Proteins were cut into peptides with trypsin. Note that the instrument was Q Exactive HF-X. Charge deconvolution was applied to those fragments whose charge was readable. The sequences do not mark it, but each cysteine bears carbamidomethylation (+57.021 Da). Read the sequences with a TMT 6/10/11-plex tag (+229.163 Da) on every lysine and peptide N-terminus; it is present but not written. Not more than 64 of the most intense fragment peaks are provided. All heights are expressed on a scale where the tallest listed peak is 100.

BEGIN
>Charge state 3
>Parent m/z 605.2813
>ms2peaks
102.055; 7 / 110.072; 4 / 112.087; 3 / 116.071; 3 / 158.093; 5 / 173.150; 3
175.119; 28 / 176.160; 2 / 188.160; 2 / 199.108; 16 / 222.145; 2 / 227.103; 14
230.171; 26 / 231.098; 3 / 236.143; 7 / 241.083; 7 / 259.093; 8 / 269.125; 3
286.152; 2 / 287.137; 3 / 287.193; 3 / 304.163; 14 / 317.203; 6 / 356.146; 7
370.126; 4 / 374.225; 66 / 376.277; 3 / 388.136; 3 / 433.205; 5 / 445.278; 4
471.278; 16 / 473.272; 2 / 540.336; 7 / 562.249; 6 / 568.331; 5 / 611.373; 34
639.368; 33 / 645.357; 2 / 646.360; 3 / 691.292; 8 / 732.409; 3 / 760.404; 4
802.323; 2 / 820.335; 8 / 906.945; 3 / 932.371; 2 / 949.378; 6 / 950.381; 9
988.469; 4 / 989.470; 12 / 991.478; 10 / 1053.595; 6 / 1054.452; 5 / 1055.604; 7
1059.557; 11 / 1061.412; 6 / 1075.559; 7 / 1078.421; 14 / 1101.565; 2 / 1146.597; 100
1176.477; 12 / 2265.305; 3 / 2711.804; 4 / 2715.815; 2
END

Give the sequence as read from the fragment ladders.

At charge 3+, a precursor m/z of 605.2813 gives a neutral mass of 1812.822 Da.

Start at 19.018 (water plus a proton) and follow the y series from the C-terminus:
y1 175.119: +156.101 = R
y2 304.163: +129.044 = E
y3 433.205: +129.042 = E
y4 562.249: +129.044 = E
y5 691.292: +129.043 = E
y6 820.335: +129.043 = E
y7 949.378: +129.043 = E
y8 1078.421: +129.043 = E
Remainder from the last y ion to MH+: 735.41 = a stretch of undetermined residues

With a proton (1.007) as the starting point, the b ladder from the N-terminus reads:
b1 317.203: +316.196 = S with the terminal +229.16
b2 374.225: +57.022 = G
b3 471.278: +97.053 = P
b4 568.331: +97.053 = P
b5 639.368: +71.037 = A

The complement of y 1078.421 lies 97.05 from b 639.368: P

The peptide comes out as SGPPAPEEEEEEER, calculated mass 1812.822 Da.

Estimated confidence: very strong
Ions assigned: 374.225 (b2) | 611.373 (a5) | 639.368 (b5) | 175.119 (y1) | 230.171 (whole tag) | 471.278 (b3) | 304.163 (y2) | 1078.421 (y8) | 820.335 (y6) | 691.292 (y5) | 540.336 (a4) | 356.146 (internal-PEE) | 102.055 (immonium E) | 562.249 (y4) | 949.378 (y7) | 317.203 (b1) | 433.205 (y3) | 158.093 (y1-NH3) | 568.331 (b4) | 370.126 (internal-EEE-H2O) | 287.137 (y2-NH3) | 388.136 (internal-EEE) | 112.087 (immonium R-NH3) | 286.152 (y2-H2O) | 802.323 (y6-H2O)